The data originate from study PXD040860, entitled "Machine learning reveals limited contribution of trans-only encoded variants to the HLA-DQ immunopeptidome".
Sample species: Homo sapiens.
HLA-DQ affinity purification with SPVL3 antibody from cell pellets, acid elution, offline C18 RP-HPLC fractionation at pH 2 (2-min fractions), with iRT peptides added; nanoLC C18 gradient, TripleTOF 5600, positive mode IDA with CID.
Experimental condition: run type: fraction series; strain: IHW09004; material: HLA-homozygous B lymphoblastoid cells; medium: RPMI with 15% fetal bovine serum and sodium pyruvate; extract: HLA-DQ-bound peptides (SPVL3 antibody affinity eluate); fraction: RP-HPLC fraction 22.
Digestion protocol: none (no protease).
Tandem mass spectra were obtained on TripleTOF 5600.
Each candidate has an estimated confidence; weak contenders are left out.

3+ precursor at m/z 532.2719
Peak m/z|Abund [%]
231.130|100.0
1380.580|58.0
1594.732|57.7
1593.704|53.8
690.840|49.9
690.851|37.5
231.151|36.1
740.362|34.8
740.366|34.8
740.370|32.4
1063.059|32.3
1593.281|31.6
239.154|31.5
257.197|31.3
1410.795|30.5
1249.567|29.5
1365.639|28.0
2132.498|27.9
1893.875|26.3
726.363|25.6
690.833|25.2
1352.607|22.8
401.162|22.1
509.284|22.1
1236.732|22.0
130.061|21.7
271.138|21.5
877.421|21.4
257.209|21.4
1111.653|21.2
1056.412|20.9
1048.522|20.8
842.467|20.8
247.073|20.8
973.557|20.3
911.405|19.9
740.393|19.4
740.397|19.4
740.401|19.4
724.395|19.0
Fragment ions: 1365.639 [y12], 509.284 [b9++], 690.833 [b12++ +MEC], 740.370 [b13++ +V]
Rank 1: KTKLVGFQDMECVP (prob. 90%)
Calculated monoisotopic mass: 1593.7895 Da
Error: +2.7 ppm
Backbone bonds with an ion: 4 of 13
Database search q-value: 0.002
Observed mass: 1593.794 Da
Order not fixed by the main ion series: K1-T2, K3-D9, M10-C12